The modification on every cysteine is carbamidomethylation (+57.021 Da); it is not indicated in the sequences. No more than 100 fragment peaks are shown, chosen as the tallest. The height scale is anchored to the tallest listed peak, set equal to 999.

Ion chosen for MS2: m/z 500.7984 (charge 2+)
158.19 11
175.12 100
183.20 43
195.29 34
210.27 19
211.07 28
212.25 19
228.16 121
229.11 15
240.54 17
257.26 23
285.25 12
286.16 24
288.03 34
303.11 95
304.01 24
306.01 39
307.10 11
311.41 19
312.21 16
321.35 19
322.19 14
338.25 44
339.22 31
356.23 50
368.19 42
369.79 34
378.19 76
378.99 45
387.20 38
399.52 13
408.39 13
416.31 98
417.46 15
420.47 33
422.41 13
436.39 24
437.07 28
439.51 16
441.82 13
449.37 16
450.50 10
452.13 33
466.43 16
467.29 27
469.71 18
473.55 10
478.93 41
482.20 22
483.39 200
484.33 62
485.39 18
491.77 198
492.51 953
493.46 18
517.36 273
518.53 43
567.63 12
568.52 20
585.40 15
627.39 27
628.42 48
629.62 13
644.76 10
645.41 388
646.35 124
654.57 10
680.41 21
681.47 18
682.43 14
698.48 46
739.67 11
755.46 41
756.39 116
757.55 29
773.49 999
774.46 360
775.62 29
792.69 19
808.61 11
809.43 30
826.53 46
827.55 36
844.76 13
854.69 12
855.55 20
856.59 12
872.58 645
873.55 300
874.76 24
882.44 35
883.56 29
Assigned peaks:
175.12: y1 +R
303.11: y2 +Q
416.31: y3 +L
517.36: y4 +T
645.41: y5 +Q
773.49: y6 +Q
872.58: y7 +V
228.16: b2 +KV
356.23: b3 +Q
484.33: b4 +Q
698.48: b6 +TL
826.53: b7 +Q
286.16: y2-NH3
627.39: y5-H2O
628.42: y5-NH3
755.46: y6-H2O
756.39: y6-NH3
338.25: b3-H2O
467.29: b4-NH3
680.41: b6-H2O
809.43: b7-NH3
491.77: precursor-H2O²⁺
417.46: y3 13C
485.39: b4 13C
518.53: y4 13C
629.62: y5-NH3 13C
646.35: y5 13C
757.55: y6-NH3 13C
774.46: y6 13C
873.55: y7 13C
Best match: KVQQTLQR
Confidence: confident
Formula: C42H77N15O13
Calculated monoisotopic mass: 999.5825 Da
Error: -0.3 ppm
Backbone bonds with an ion: 7 of 7
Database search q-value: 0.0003
Protein's organism: Thermaerobacillus caldiproteolyticus
Stretches of unproven order: none

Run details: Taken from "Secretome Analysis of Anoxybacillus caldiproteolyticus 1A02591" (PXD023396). The sample material stems from Thermaerobacillus caldiproteolyticus. Sample conditions: strain: 1A02591; material: culture supernatant (secretome); medium: casein medium (0.3% casein, 0.2% yeast extract, artificial seawater, pH 7.5); time: 12 h growth at 55°C; extract: TCA/acetone precipitated proteins, trypsin digest; genome: JAEILW000000000. The protein sample was treated with trypsin for digestion. Acquisition: CID on LTQ Orbitrap Elite. The fragment scans are low resolution (about ±0.5 m/z).